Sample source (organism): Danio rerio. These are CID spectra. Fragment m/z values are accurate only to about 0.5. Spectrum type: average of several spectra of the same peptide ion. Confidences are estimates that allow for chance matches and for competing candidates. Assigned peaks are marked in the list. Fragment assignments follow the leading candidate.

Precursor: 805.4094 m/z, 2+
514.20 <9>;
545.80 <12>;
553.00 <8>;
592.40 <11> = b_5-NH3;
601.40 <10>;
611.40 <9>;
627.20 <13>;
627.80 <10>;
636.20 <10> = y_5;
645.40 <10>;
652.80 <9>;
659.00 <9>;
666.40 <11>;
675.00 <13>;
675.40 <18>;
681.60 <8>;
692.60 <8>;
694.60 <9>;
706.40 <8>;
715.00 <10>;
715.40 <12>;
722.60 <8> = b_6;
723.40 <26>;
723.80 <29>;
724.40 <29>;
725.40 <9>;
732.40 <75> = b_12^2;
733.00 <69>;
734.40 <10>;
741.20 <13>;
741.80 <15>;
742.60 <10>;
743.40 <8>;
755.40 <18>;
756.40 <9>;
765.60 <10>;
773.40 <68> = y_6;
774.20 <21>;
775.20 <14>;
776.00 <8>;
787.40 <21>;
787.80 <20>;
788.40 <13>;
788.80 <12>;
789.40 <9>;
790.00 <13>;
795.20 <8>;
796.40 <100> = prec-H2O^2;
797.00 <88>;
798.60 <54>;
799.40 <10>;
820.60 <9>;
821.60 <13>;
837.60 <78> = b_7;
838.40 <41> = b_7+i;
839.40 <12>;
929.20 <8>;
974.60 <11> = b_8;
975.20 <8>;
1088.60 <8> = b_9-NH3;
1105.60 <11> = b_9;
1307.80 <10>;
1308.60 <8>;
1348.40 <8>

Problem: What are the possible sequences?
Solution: RKPLNIDHMNEDK
Confidence in the match: very high
Alternatives: none in contention

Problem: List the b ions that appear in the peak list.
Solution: b6, b7, b8, b9 and b12.

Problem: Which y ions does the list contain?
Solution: y5 and y6.

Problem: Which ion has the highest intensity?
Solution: m/z 796.40 is identified as prec-H2O^2, representing the whole peptide after loss of water.